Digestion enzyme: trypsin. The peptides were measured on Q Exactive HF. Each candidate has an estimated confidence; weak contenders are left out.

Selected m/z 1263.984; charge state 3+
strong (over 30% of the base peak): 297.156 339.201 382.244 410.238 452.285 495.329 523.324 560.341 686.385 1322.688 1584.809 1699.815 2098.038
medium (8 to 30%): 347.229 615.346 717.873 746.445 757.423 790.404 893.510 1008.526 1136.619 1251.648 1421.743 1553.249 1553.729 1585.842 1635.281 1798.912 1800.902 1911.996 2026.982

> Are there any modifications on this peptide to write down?
None to report.

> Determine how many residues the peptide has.
35 residues.

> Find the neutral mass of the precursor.
Subtract 1.00728 from the m/z and multiply the result by 3: 3788.930 Da.

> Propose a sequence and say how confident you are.
1. APQILYAGNSISSNYLADLVDYVADKDFSVNVISK (confident, 99%)

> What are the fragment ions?
297.156 (b3+); 339.201 (internal-PQI); 347.229 (y3+); 382.244 (a4+); 410.238 (b4+); 452.285 (internal-PQIL); 495.329 (a5+); 523.324 (b5+); 560.341 (y5+); 615.346 (internal-PQILY); 686.385 (b6+); 746.445 (y7+); 757.423 (b7+); 893.510 (y8+); 1008.526 (y9+); 1136.619 (y10+); 1251.648 (y11+); 1322.688 (y12+); 1421.743 (y13+); 1584.809 (y14+); 1798.912 (y16+); 1911.996 (y17+); 2098.038 (y19+)

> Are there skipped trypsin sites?
Total missed: 1 (after K26).

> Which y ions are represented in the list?
y3, y5, y7, y8, y9, y10, y11, y12, y13, y14, y16, y17 and y19.